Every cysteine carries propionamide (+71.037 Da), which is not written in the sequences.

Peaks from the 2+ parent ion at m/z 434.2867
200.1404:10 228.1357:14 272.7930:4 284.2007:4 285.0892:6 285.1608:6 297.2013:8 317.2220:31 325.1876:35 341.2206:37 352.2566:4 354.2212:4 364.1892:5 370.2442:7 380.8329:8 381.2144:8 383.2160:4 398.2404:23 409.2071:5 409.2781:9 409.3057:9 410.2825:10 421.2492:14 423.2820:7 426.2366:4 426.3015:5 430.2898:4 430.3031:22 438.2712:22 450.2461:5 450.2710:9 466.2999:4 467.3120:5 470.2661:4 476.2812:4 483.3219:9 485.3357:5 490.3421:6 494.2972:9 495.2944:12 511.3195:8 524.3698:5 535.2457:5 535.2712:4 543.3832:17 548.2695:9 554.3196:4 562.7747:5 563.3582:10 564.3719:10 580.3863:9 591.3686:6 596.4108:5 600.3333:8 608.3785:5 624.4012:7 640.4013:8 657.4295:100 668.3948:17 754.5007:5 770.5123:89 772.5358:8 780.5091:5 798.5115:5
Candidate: PLNLIGLK
Confidence: 0.99
Alternative assignments: none close
Mods: none; Chemical formula: C41H74N10O10; Precursor error: -0.1 ppm; Backbone bonds with an ion: 6 of 7; Measured neutral mass: 866.559 Da; Stretches of unproven order: L7-K8
Peaks accounted for: int. LN-CO (200.1404); int. LN (228.1357); y3 (317.2220); b3 (325.1876); int. LNL (341.2206); int. NLIG (398.2404); b4-NH3 (421.2492); y4 (430.3031); b4 (438.2712); y5 (543.3832); a6 (580.3863); b6 (608.3785); y6-NH3 (640.4013); y6 (657.4295); y7 (770.5123)

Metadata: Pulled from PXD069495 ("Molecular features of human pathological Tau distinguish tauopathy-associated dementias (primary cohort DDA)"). Derived from Homo sapiens. Recorded for this sample: material: cerebral cortex; clinical group: chronic traumatic encephalopathy; extract: sarkosyl-insoluble fraction. Proteolysis was carried out with trypsin. The data come from timsTOF Pro.